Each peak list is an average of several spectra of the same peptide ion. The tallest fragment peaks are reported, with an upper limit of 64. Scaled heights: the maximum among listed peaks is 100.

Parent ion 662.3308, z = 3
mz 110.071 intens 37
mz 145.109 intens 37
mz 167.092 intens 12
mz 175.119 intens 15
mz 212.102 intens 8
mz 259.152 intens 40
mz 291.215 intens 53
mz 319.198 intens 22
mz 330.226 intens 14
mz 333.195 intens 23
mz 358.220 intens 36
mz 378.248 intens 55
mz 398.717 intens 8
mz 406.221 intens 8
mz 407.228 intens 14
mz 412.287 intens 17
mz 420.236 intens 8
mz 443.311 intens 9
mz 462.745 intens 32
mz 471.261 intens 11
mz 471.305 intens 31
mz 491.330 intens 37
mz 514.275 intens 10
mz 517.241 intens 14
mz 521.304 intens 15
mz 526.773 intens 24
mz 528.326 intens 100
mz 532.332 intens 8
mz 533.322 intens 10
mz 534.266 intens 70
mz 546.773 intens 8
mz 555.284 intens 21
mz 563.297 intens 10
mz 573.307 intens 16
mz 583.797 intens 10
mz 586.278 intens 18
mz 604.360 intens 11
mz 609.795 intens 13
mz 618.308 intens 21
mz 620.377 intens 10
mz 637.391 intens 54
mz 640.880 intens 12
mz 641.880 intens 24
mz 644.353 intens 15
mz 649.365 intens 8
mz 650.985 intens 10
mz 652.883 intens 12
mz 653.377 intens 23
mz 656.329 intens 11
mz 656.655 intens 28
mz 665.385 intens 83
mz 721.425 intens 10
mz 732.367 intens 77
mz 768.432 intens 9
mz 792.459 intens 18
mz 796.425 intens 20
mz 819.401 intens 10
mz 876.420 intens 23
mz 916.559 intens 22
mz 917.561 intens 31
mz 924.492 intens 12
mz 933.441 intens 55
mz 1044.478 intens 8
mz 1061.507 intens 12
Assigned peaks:
110.071  immonium H
145.109  tag ion
175.119  y_1
259.152  b_1
330.226  a_2
333.195  b_5^2
358.220  b_2
398.717  b_6^2
443.311  a_3
462.745  b_7^2
471.305  b_3
517.241  y_4-NH3
526.773  b_8^2
528.326  b_4
534.266  y_4
546.773  b_9-NH3^2
555.284  b_9^2
583.797  b_10^2
586.278  y_11-H2O^2
637.391  a_5
656.329  p-H2O^3
656.655  p-NH3^3
665.385  b_5
732.367  y_6
768.432  a_6
796.425  b_6
819.401  y_7
876.420  y_8
924.492  b_7
933.441  y_9
1044.478  y_10-NH3
1061.507  y_10
Leading candidate: [iTRAQ4plex]-NVLGHMQQGGSPTPFDR - 99%
PTMs: an iTRAQ 4-plex tag on the N-terminus | Calculated monoisotopic mass: 1983.9707 Da | Share of listed intensity explained: 63% | Bond coverage: 13 of 16 | Residues the ladder does not order: P12-T13, P14-D16

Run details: The sample comes from Plasmodium falciparum. Which fragmentation method? HCD.